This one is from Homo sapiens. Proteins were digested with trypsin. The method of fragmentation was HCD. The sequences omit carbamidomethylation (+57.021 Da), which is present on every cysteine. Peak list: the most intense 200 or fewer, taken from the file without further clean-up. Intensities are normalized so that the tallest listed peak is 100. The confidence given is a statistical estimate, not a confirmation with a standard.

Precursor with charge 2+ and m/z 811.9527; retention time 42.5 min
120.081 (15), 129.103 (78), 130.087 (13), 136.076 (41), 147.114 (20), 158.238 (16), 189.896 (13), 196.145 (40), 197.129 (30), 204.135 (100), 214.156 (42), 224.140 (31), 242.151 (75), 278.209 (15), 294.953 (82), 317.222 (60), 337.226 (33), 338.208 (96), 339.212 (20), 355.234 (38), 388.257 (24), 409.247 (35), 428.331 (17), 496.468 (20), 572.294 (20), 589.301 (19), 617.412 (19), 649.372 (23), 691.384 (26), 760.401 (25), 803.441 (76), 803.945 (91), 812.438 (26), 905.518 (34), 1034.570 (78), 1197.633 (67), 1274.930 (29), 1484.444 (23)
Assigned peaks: 204.135 = y2, 338.208 = b3-NH3, 803.945 = precursor-NH3(2+)+i, 129.103 = y1-H2O, 1034.570 = y9, 803.441 = precursor-NH3(2+), 242.151 = b2, 1197.633 = y10, 317.222 = y3, 214.156 = a2, 136.076 = imm Y, 355.234 = b3, 409.247 = b4-NH3, 905.518 = y8, 337.226 = b3-H2O, 224.140 = b2-H2O, 691.384 = y12(2+), 760.401 = y7-NH3, 388.257 = y4, 649.372 = y6, 339.212 = b3-NH3+i, 147.114 = y1, 120.081 = imm F, 130.087 = y1-NH3
Candidates, best first:
1. QLLAYEKQNFALGK | 99%
Modifications: none
Chemical formula: C75H119N19O21
Mass error: +5.0 ppm
Intensity explained: 76%
Cleavages seen: 10 of 13
Protein match: DCC-interacting protein 13-beta (APPL2, Q8NEU8)
Location: 64-77
Precursor neutral mass: 1621.891 Da